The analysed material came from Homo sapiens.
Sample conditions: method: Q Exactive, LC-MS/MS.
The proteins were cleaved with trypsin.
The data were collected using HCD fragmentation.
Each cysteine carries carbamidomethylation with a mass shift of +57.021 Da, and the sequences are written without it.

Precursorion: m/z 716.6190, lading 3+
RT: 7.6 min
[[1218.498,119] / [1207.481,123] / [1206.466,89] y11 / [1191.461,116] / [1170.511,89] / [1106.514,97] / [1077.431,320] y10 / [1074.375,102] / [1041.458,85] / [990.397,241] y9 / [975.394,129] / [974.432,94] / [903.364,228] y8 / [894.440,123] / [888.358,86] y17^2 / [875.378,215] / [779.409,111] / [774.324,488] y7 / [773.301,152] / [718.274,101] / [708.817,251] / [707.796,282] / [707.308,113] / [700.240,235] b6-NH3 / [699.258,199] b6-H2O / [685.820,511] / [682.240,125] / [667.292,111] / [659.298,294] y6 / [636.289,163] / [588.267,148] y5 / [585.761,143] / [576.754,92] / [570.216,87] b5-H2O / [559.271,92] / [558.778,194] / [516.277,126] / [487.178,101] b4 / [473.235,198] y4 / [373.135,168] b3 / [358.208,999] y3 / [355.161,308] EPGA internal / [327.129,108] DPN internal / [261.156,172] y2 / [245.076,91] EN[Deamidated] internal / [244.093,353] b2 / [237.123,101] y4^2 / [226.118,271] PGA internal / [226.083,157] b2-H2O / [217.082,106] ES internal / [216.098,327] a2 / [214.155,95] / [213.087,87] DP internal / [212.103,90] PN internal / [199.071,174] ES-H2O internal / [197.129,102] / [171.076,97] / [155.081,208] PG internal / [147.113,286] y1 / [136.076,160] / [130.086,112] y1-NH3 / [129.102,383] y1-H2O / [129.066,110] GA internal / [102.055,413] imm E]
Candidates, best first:
1. NEENTEPGAESSEN[Deamidated]ADDPNK | almost certain
Mods: deamidation on N14
Mass error: -2.7 ppm
Protein: Matrin-3 (MATR3, P43243)
Location: 737-756
Protein's organism: Homo sapiens
Measured neutral mass: 2146.835 Da
Order taken from the database: N1-E2, T5-A9